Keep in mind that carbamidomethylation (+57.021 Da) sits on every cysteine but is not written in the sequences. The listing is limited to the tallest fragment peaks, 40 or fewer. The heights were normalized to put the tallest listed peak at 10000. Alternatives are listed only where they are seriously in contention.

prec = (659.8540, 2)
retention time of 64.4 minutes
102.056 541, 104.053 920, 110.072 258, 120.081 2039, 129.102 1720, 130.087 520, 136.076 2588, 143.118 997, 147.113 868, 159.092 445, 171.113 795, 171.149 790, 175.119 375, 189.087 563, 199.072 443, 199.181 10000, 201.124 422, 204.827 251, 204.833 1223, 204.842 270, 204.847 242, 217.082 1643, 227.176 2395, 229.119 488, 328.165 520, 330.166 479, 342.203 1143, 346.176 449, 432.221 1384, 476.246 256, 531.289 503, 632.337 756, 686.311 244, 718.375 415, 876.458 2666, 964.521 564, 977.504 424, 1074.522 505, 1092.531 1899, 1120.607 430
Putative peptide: LIDTPFTVNGNK
Match probability: 0.99
Not ruled out: none
Chemical formula: C59H95N15O19 | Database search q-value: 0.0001
Peak labels:
imm. F	120.081
y1-H2O	129.102
y1-NH3	130.087
y1	147.113
internal DT-CO	189.087
internal DT-H2O	199.072
a2	199.181
internal TV	201.124
internal DT	217.082
b2	227.176
internal ID	229.119
internal TPF-H2O	328.165
internal IDT	330.166
b3	342.203
internal TPF	346.176
y4	432.221
y5	531.289
y6	632.337
y8	876.458
y9	977.504
y10-H2O	1074.522
y10	1092.531

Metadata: Digested with trypsin. Spectra were acquired on Q Exactive.